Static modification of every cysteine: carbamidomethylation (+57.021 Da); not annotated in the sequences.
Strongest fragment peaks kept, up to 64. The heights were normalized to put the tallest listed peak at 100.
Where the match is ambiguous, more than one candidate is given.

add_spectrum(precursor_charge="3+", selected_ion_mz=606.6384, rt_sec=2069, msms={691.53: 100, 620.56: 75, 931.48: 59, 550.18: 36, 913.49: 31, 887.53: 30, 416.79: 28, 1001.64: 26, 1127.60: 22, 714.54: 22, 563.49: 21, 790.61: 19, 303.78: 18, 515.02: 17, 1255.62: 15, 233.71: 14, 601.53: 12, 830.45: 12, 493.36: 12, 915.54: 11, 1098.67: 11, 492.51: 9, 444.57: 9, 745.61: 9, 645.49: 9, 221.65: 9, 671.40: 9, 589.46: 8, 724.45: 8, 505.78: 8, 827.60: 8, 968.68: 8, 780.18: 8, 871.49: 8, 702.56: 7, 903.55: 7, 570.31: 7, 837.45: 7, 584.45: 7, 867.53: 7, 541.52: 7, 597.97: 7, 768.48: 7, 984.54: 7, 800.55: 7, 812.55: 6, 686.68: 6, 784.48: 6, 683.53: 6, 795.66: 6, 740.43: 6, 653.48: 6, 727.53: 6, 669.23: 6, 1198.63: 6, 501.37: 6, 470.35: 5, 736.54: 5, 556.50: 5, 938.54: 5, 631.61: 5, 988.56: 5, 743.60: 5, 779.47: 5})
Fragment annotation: 563.49 is y5+; 620.56 is y6+; 691.53 is y7+; 790.61 is y8+; 887.53 is y9+; 444.57 is y9++; 988.56 is y10+; 686.68 is y13++; 779.47 is y15++; 584.45 is b5+; 830.45 is b7+; 931.48 is b8+; 515.02 is b9++; 1127.60 is b10+; 1198.63 is b11+; 1255.62 is b12+; 812.55 is b7-H2O+; 913.49 is b8-H2O+; 505.78 is b9-H2O++
Likeliest peptide: FIGEHMDTPVAGFIAGR
Reliability: 99%
Alternatives: none found
Modifications: none; Chemical formula: C82H124N22O23S; Calculated mass: 1816.8930 Da; Error: +0.2 ppm; Matched intensity: 51%; Backbone bonds with an ion: 9 of 16; Precursor neutral mass: 1816.893 Da

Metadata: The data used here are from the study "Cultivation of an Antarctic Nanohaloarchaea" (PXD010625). Sample details: run type: fraction series; organism: Candidatus Nanohaloarchaeum antarcticus with Halorubrum lacusprofundi (enrichment co-culture); material: cells (whole cell protein extract); extract: SDS-PAGE gel slice, in-gel trypsin digest; fraction: gel slice 52-95 kDa. Digestion enzyme: trypsin. Instrument of acquisition: Orbitrap Fusion Lumos. MS2 resolution: low (0.5 m/z tolerance).